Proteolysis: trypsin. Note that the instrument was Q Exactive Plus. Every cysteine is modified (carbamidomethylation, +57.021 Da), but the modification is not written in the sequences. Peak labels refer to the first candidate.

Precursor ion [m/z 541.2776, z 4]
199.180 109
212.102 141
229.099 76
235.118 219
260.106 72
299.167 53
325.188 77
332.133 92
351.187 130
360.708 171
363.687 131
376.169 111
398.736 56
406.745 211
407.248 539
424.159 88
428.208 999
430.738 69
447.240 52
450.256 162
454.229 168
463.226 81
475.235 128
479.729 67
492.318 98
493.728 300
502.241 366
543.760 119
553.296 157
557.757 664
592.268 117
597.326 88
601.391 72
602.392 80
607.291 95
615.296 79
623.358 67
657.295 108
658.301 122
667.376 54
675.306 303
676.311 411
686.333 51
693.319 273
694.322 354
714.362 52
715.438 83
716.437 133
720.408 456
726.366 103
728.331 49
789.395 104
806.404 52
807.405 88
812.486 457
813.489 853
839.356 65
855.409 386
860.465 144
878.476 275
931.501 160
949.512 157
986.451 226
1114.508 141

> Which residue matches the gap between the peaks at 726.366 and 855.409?
Peak-to-peak difference 129.043; matches glutamate (E), residue mass 129.043.

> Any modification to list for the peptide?
No.

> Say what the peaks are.
492.318 y4+, 623.358 y5+ +M, 720.408 y6+ +P, 360.708 y6++, 878.476 y8+ +GT, 949.512 y9+ +A, 351.187 b3+ +RGH, 450.256 b4+ +V, 597.326 b5+ +F, 299.167 b5++, 726.366 b6+ +E, 363.687 b6++, 855.409 b7+ +E, 428.208 b7++, 986.451 b8+ +M, 493.728 b8++, 1114.508 b9+ +Q, 557.757 b9++, 607.291 b10++ +V, 860.465 y8-H2O+, 430.738 y8-H2O++, 931.501 y9-H2O+, 229.099 int(PM), 260.106 int(MQ), 376.169 int(PMF), 475.235 int(PMFV)

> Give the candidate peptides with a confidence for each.
#1 RGHVFEEMQVAGTPMFVVK	almost certain
Further peaks fit a co-eluting peptide: HPDLETIPNLEVIK (3+, m/z 539.97): 235.118 b2+, 463.226 b4+, 592.268 b5+, 601.391 y5+, 693.319 b6+, 715.438 y6+, 806.404 b7+, 812.486 y7+